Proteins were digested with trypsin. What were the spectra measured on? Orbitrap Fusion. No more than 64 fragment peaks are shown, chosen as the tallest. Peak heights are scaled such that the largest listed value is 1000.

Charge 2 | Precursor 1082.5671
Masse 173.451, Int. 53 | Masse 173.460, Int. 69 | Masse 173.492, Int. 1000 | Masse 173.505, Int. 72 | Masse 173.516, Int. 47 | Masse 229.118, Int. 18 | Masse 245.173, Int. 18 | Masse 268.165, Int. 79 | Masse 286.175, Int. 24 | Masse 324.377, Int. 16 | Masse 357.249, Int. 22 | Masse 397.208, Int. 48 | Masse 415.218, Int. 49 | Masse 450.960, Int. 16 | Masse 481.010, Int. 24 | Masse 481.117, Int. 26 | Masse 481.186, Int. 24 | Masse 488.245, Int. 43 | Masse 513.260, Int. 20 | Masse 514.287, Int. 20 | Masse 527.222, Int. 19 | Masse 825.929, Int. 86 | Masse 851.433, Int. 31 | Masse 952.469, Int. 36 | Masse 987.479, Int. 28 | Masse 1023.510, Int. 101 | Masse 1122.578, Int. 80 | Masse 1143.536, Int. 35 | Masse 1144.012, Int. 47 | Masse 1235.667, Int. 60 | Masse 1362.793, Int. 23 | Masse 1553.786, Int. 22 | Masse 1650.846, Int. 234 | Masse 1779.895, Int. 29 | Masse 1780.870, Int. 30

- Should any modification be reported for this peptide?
  Negative.

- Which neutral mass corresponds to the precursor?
  Result 2163.120 Da; calc: (m/z − 1.00728) × 2.

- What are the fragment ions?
  1650.85 = y15, 1023.51 = y9, 825.93 = y15(2+), 1122.58 = y10, 268.17 = b3-H2O, 1235.67 = y11, 415.22 = int SVVE, 488.25 = y4, 952.47 = y8, 851.43 = y7, 1779.90 = y16, 286.18 = b3, 1553.79 = y14, 514.29 = b5

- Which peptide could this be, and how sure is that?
  VSVVEPGNFIVATSLYSPER
Conf.: 99%

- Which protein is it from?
  D-beta-hydroxybutyrate dehydrogenase, mitochondrial (BDH1, A0A8D1QNX0), residues 257 to 276; it is shared, with other genes numbering 4.

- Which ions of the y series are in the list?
  y4, y7, y8, y9, y10, y11, y14, y15 and y16.

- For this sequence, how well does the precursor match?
  A theoretical m/z of 1082.5679 puts the error at -0.7 ppm.

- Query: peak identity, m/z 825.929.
  The m/z 825.929 peak is y15(2+), meaning the last 15 residues (PGNFIVATSLYSPER), charge 2+.